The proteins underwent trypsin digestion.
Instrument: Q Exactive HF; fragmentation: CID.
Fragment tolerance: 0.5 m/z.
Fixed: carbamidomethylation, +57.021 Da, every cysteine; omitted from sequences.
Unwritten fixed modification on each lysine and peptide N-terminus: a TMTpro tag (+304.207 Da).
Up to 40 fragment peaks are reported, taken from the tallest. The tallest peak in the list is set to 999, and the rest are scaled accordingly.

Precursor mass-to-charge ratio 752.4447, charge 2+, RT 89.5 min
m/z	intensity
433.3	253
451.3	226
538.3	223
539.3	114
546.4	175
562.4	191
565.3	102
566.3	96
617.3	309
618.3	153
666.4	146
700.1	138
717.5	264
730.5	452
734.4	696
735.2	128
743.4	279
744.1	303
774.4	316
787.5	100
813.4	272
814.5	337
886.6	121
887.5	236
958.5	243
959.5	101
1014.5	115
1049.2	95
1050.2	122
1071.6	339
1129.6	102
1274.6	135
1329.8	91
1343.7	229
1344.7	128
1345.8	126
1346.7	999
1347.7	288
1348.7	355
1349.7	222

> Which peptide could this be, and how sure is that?
QLAIGVNEVTR (confident)

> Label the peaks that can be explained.
b1 at 433.3 | b2 at 546.4 | b3 at 617.3 | y5 at 618.3 | y6 at 717.5 | b4 at 730.5 | prec-H2O++ at 743.4 | y7 at 774.4 | b5 at 787.5 | b6 at 886.6 | y8 at 887.5 | y9 at 958.5 | y9 isotope at 959.5 | y10 at 1071.6 | b8 at 1129.6 | b10 at 1329.8

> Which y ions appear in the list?
y5, y6, y7, y8, y9 and y10.

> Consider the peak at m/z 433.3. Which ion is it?
What appears at m/z 433.3 is b1, namely the first residue (Q), charge 1+.